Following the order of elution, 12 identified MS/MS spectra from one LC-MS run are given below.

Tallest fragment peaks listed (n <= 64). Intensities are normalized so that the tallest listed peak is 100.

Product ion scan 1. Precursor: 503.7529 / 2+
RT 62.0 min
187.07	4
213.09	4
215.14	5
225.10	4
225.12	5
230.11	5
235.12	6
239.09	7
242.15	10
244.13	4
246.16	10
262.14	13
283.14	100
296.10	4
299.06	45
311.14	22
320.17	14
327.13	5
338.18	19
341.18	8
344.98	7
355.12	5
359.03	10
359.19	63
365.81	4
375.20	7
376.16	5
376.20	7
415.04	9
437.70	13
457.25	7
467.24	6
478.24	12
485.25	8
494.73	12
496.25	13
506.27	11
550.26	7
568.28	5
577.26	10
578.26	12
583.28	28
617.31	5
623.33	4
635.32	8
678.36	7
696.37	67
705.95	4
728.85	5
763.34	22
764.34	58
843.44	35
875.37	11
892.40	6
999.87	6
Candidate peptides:
1) YFLSHPDK [99%]
Peak annotations: 262.14 y2, 359.19 y3, 496.25 y4, 583.28 y5, 696.37 y6, 843.44 y7, 311.14 b2, 244.13 y2-H2O, 341.18 y3-H2O, 478.24 y4-H2O, 678.36 y6-H2O, 283.14 a2, 213.09 internal-PD, 225.10 internal-SH, 235.12 internal-HP, 320.17 internal-LSH-H2O, 338.18 internal-LSH, 485.25 internal-FLSH

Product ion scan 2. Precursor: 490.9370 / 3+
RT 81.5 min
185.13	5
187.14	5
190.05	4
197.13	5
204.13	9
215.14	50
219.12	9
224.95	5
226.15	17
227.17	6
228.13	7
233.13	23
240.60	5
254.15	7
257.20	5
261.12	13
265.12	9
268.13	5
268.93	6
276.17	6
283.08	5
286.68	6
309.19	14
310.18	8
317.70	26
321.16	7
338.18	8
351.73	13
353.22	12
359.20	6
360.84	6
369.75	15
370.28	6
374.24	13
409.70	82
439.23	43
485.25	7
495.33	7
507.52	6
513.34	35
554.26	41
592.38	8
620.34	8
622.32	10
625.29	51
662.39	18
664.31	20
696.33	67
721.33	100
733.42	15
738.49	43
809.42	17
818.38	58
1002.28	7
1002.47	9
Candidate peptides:
1) KKEYILAADTYR [99%]
Peak annotations: 338.18 y2, 439.23 y3, 554.26 y4, 625.29 y5, 696.33 y6, 809.42 y7, 257.20 b2, 662.39 b5, 321.16 y2-NH3

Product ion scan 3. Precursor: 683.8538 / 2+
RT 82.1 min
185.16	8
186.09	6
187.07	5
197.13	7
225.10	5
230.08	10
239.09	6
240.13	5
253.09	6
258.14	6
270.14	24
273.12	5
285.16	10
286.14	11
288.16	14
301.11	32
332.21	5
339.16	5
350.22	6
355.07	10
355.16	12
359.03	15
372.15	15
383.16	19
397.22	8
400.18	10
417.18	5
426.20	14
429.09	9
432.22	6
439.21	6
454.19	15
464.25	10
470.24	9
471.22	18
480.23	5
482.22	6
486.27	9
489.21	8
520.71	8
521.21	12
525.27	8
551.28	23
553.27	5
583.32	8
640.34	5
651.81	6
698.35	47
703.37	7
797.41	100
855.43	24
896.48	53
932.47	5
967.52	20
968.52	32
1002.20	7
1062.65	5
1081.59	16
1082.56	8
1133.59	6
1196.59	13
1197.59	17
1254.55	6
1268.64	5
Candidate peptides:
1) VADNAVVFSTSTR [99%]
Peak annotations: 464.25 y4, 551.28 y5, 698.35 y6, 797.41 y7, 896.48 y8, 967.52 y9, 1196.59 y11, 286.14 b3, 400.18 b4, 471.22 b5, 383.16 b4-NH3, 454.19 b5-NH3, 553.27 b6-NH3, 258.14 a3, 186.09 internal-NA, 187.07 internal-AD, 230.08 internal-DN, 285.16 internal-NAV, 301.11 internal-ADN, 372.15 internal-ADNA, 1197.59 y11 isotope

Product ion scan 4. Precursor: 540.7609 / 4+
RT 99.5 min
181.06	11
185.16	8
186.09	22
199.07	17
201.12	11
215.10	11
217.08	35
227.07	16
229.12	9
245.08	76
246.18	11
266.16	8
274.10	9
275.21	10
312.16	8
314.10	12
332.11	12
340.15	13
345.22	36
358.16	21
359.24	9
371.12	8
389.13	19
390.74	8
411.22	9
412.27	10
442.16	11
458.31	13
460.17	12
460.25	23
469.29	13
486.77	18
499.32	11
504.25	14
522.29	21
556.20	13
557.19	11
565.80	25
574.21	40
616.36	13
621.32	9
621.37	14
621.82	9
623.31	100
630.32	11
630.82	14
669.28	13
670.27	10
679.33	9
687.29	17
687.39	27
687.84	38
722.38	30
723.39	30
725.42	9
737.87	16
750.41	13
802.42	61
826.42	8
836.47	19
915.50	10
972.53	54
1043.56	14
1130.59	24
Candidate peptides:
1) NADGTDIVDESAGIDAFGHKK [99%]
Peak annotations: 275.21 y2, 412.27 y3, 469.29 y4, 616.36 y5, 687.39 y6, 802.42 y7, 915.50 y8, 972.53 y9, 486.77 y9 2+, 1043.56 y10, 522.29 y10 2+, 1130.59 y11, 565.80 y11 2+, 630.32 y12 2+, 687.84 y13 2+, 186.09 b2, 574.21 b6, 687.29 b7, 621.32 y12-H2O 2+, 679.33 y13-NH3 2+, 442.16 b5-NH3, 556.20 b6-H2O, 669.28 b7-H2O, 670.27 b7-NH3, 199.07 internal-TD-H2O, 201.12 internal-DI-CO, 215.10 internal-VD, 217.08 internal-TD, 229.12 internal-DI, 266.16 internal-HK, 274.10 internal-DGT, 314.10 internal-DES-H2O, 332.11 internal-DES, 389.13 internal-DGTD, 621.82 y12-H2O 2+ isotope, 630.82 y12 2+ isotope
Looks chimeric with: EDLVYDLGR [z=2] - 245.08 b2, 345.22 y3, 358.16 b3, 460.25 y4, 623.31 y5, 722.38 y6

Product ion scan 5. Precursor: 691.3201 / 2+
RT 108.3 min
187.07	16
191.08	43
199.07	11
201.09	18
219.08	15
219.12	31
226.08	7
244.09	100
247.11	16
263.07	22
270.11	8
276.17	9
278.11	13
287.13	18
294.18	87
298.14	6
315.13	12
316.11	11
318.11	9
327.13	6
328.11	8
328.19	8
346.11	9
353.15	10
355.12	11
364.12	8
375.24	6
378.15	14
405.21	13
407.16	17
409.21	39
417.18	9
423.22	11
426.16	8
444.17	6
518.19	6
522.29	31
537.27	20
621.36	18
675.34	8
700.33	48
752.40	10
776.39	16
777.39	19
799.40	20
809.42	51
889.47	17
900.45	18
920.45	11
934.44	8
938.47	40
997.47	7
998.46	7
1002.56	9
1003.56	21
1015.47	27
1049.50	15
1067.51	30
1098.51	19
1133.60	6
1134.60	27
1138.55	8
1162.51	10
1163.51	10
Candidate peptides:
1) AGDAEEGMVIDFK [99%]
Peak annotations: 294.18 y2, 409.21 y3, 522.29 y4, 621.36 y5, 752.40 y6, 809.42 y7, 405.21 y7 2+, 938.47 y8, 1067.51 y9, 1138.55 y10, 244.09 b3, 315.13 b4, 444.17 b5, 276.17 y2-H2O, 920.45 y8-H2O, 1049.50 y9-H2O, 226.08 b3-H2O, 426.16 b5-H2O, 287.13 a4, 187.07 internal-DA, 201.09 internal-AE, 316.11 internal-DAE, 318.11 internal-EGM, 328.19 internal-VID, 417.18 internal-EGMV
Looks chimeric with: SMM(ox)DTVYNEFK [z=2] - 219.08 b2, 423.22 y3, 537.27 y4, 700.33 y5, 799.40 y6, 900.45 y7, 1015.47 y8, 1162.51 y9

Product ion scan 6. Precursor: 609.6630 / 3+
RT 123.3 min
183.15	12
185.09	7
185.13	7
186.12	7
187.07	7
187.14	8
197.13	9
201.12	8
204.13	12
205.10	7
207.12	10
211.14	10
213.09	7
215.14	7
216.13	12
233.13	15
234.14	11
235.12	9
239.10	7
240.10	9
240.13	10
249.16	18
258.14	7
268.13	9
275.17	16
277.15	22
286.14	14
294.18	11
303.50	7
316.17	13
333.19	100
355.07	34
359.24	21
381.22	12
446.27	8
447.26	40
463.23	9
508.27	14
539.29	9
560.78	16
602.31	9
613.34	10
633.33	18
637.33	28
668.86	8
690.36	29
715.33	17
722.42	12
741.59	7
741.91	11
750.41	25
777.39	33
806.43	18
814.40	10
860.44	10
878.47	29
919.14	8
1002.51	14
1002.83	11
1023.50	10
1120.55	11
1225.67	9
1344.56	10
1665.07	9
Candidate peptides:
1) SKEKEPLHQIYDALR [99%]
Peak annotations: 359.24 y3, 637.33 y5, 750.41 y6, 878.47 y7, 508.27 y8 2+, 1225.67 y10, 613.34 y10 2+, 741.91 y12 2+, 806.43 y13 2+, 216.13 b2, 539.29 b9 2+

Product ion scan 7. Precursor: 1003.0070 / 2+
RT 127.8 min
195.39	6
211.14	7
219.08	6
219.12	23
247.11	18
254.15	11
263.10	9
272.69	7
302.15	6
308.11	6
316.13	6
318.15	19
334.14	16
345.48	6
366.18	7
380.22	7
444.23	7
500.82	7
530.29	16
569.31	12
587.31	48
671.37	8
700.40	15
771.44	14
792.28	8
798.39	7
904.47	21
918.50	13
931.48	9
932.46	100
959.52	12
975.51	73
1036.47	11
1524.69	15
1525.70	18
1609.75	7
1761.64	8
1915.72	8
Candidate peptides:
1) M(ox)VAEAAGNDIVFAIGPAGTGK [90%]
Peak annotations: 530.29 y6, 587.31 y7, 700.40 y8, 771.44 y9, 918.50 y10, 247.11 b2, 318.15 b3, 569.31 y7-H2O, 254.15 b3-CH4SO, 219.12 a2

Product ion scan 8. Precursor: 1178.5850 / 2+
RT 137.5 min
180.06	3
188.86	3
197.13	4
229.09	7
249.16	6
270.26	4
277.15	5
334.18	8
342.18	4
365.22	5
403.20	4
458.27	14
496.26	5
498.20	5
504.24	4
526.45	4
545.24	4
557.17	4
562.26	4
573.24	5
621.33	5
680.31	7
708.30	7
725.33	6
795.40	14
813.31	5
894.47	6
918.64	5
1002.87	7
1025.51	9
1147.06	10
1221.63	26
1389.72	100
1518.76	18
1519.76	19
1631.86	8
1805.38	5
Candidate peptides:
1) LYGYNNLEPAPVMVSSYPVSR [99%]
Peak annotations: 458.27 y4, 621.33 y5, 795.40 y7, 894.47 y8, 1025.51 y9, 1221.63 y11, 1389.72 y13, 1518.76 y14, 277.15 b2, 334.18 b3, 725.33 b6, 708.30 b6-NH3, 249.16 a2, 197.13 internal-PV, 229.09 internal-NN, 342.18 internal-NNL, 365.22 internal-PAPV, 496.26 internal-PAPVM, 498.20 internal-YGYN, 1519.76 y14 isotope

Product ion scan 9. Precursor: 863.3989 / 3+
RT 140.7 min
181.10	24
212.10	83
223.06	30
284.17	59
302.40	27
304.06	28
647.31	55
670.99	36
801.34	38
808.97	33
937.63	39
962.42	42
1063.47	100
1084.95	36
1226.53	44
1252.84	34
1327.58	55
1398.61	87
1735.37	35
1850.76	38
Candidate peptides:
1) TSPNSLYNEALATYTEADTFDHK [90%]
Peak annotations: 284.17 y2, 647.31 y5, 962.42 y8, 1063.47 y9, 1226.53 y10, 1327.58 y11, 1398.61 y12, 212.10 internal-PN

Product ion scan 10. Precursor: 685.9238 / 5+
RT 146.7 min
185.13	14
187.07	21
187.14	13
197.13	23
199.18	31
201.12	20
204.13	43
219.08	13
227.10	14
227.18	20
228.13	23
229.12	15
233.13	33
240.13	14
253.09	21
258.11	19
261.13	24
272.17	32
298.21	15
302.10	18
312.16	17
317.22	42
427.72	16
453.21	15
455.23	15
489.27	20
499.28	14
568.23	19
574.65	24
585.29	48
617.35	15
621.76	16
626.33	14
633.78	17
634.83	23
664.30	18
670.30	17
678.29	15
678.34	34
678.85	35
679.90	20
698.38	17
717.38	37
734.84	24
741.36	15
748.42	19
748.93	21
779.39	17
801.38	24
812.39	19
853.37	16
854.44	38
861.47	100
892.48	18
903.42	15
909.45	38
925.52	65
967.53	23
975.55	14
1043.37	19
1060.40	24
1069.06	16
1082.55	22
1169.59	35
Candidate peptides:
1) M(ox)IDHGENDDKIIAVAADDMSVSDIHDIGDLGK [90%]
Peak annotations: 204.13 y2, 317.22 y3, 489.27 y5, 717.38 y7, 854.44 y8, 427.72 y8 2+, 967.53 y9, 1082.55 y10, 1169.59 y11, 585.29 y11 2+, 634.83 y12 2+, 678.34 y13 2+, 801.38 y15 2+, 261.13 b2, 1043.37 b9, 734.84 b13 2+, 626.33 y12-NH3 2+, 197.13 b2-CH4SO, 312.16 b3-CH4SO, 633.78 b11-H2O 2+, 233.13 a2, 258.11 internal-AAD, 298.21 internal-IIA, 302.10 internal-ADD, 453.21 internal-SDIH, 678.85 y13 2+ isotope

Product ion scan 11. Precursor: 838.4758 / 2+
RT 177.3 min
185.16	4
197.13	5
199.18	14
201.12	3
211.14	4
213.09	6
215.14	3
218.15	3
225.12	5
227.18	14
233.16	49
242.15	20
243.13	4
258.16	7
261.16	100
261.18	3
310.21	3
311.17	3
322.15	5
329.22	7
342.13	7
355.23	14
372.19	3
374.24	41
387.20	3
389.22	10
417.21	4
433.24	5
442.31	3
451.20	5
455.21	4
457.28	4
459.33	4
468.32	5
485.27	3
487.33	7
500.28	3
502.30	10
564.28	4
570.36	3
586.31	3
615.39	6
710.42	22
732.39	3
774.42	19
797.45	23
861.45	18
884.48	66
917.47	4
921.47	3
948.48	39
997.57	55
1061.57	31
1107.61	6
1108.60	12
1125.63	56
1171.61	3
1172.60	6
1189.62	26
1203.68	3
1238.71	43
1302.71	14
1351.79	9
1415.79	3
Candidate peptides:
1) FLIIQLSSPLLEM(ox)R [99%]
Peak annotations: 322.15 y2, 451.20 y3, 564.28 y4, 774.42 y6, 861.45 y7, 948.48 y8, 1061.57 y9, 1189.62 y10, 1302.71 y11, 1415.79 y12, 261.16 b2, 374.24 b3, 487.33 b4, 615.39 b5, 258.16 y2-CH4SO, 387.20 y3-CH4SO, 500.28 y4-CH4SO, 710.42 y6-CH4SO, 797.45 y7-CH4SO, 884.48 y8-CH4SO, 997.57 y9-CH4SO, 1125.63 y10-CH4SO, 1171.61 y10-H2O, 1172.60 y10-NH3, 586.31 y10-H2O 2+, 1238.71 y11-CH4SO, 1351.79 y12-CH4SO, 233.16 a2, 459.33 a4, 199.18 internal-LI-CO, 201.12 internal-LS, 211.14 internal-PL, 215.14 internal-LE-CO, 225.12 internal-LE-H2O, 227.18 internal-LI, 242.15 internal-IQ, 243.13 internal-LE, 355.23 internal-IIQ, 468.32 internal-LIIQ

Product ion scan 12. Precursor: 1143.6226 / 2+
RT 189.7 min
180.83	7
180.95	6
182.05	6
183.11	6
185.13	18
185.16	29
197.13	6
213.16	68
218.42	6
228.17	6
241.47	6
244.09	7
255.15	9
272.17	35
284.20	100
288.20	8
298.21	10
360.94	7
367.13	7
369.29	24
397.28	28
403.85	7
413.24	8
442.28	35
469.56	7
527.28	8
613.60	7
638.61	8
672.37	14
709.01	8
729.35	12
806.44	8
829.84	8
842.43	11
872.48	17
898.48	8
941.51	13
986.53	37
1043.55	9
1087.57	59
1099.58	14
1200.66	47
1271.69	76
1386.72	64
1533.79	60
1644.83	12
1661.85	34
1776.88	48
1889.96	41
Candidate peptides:
1) IVAILDQFDALTNSLTEGLPR [99%]
Peak annotations: 272.17 y2, 442.28 y4, 672.37 y6, 872.48 y8, 986.53 y9, 1087.57 y10, 1200.66 y11, 1271.69 y12, 1386.72 y13, 1533.79 y14, 1661.85 y15, 1776.88 y16, 1889.96 y17, 213.16 b2, 284.20 b3, 397.28 b4, 255.15 y2-NH3, 1644.83 y15-NH3, 185.16 a2, 369.29 a4, 185.13 internal-AI, 244.09 internal-DQ, 298.21 internal-AIL, 413.24 internal-AILD

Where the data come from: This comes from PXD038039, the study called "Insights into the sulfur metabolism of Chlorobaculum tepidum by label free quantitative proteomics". The origin of the sample is Chlorobaculum tepidum TLS. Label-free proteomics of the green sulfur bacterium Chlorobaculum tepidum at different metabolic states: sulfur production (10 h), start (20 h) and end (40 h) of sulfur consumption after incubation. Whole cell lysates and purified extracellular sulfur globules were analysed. Sample details: material: whole cell lysate; time: 20 hours post incubation. Proteins were cut into peptides with trypsin. Fragmentation mode: HCD.